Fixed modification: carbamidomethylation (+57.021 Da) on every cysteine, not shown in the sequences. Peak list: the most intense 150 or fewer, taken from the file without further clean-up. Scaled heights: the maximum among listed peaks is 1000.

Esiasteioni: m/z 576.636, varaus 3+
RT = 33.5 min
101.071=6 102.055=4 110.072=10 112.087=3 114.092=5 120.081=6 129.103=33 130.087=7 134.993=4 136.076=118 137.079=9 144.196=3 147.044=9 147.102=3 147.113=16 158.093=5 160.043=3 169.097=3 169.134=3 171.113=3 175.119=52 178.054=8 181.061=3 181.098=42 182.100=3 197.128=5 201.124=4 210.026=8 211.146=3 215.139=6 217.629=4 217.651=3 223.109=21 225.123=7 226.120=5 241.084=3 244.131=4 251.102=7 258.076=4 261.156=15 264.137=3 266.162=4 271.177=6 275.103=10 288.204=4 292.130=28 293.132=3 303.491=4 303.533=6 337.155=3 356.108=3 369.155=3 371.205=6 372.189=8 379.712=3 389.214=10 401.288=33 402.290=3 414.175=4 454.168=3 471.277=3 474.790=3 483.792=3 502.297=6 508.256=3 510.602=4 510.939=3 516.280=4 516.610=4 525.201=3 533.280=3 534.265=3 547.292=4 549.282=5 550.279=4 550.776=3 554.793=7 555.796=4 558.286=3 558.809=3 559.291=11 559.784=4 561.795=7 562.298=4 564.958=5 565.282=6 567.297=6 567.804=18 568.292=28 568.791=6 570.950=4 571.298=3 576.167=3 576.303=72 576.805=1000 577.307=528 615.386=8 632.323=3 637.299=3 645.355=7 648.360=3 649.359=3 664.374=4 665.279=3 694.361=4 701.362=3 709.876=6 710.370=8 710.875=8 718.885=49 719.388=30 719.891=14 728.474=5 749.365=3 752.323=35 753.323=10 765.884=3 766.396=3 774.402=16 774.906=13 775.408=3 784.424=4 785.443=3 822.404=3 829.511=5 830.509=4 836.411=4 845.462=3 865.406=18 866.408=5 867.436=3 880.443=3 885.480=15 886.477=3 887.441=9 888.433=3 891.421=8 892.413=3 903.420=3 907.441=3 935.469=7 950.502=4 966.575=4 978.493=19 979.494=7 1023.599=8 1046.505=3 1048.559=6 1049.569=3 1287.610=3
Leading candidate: YQGGNNAGHTILIQNK, confident
PTMs: none | Molecular formula: C74H118N24O24 | Calculated monoisotopic mass: 1726.8751 Da | Bonds covered: 10 of 15 | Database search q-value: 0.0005 | Observed mass: 1726.886 Da
Matched peaks: 101.071 imm. Q, 110.072 imm. H, 129.103 y1-18, 130.087 y1-17, 136.076 imm. Y, 137.079 imm. Y M+1, 147.113 y1, 244.131 y2-17, 261.156 y2, 264.137 a2, 275.103 b2-17, 292.130 b2, 293.132 b2 M+1, 371.205 y3-18, 372.189 y3-17, 389.214 y3, 474.790 y8-18^2, 483.792 y8^2, 502.297 y4, 570.950 parent-17^3, 615.386 y5, 709.876 y14-18^2, 710.370 y14-17^2, 710.875 y14-17^2 M+1, 718.885 y14^2, 719.388 y14^2 M+1, 719.891 y14^2 M+2, 728.474 y6, 774.402 y15-17^2, 774.906 y15-17^2 M+1, 775.408 y15-17^2 M+2, 829.511 y7, 830.509 y7 M+1, 966.575 y8, 1023.599 y9

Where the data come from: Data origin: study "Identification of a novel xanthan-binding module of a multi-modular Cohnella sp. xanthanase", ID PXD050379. The material is from Cohnella sp. Sample conditions: strain: 56 VKM B-36720; genome: JAZDQE000000000; material: culture supernatant (secretome); extract: in-gel tryptic digest. The proteins were cleaved with trypsin. Fragment spectra were generated by HCD and measured on Q Exactive HF.